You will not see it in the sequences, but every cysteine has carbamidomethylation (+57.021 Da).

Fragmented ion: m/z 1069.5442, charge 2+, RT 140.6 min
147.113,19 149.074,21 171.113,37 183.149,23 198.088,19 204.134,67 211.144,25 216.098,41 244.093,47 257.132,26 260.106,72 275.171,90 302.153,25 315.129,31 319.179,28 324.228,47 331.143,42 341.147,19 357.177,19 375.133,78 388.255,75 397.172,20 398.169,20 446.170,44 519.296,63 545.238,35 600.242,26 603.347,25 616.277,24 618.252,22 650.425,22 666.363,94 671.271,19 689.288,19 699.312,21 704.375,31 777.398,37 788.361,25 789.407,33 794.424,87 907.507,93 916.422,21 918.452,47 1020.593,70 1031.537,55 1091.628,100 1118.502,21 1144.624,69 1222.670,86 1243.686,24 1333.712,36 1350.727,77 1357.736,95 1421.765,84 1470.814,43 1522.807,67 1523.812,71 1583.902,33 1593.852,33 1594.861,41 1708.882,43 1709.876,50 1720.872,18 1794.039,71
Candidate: VAMQDATAQMALLQFMLAGK
Confidence: 0.99
Elemental formula: C93H156N24O27S3; Bonds covered: 18 of 19; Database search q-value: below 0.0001; Precursor neutral mass: 2137.074 Da
Labelled peaks: 147.113 [y1 +K]; 204.134 [y2 +G]; 275.171 [y3 +A]; 388.255 [y4 +L]; 519.296 [y5 +M]; 666.363 [y6 +F]; 794.424 [y7 +Q]; 907.507 [y8 +L]; 1020.593 [y9 +L]; 1091.628 [y10 +A]; 1222.670 [y11 +M]; 1350.727 [y12 +Q]; 1421.765 [y13 +A]; 1522.807 [y14 +T]; 1593.852 [y15 +A]; 1708.882 [y16 +D]; 171.113 [b2 +VA]; 302.153 [b3 +M]; 545.238 [b5 +QD]; 616.277 [b6 +A]; 788.361 [b8 +TA]; 916.422 [b9 +Q]; 1118.502 [b11 +MA]; 777.398 [y7-NH3]; 1333.712 [y12-NH3]; 699.312 [b7-H2O]; 216.098 [int. QD-CO]; 244.093 [int. QD]; 260.106 [int. MQ]; 315.129 [int. QDA]; 331.143 [int. AMQ]; 375.133 [int. MQD]; 446.170 [int. AMQD]; 1523.812 [y14 isotope]; 1594.861 [y15 isotope]; 1709.876 [y16 isotope]

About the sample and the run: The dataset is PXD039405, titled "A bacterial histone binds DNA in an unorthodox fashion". Sample details: organism: Bdellovibrio bacteriovorus; material: cells; extract: whole cell extract; method: Q Exactive, HCD, 120 min gradient. Digestion was done with trypsin. Fragmentation = HCD.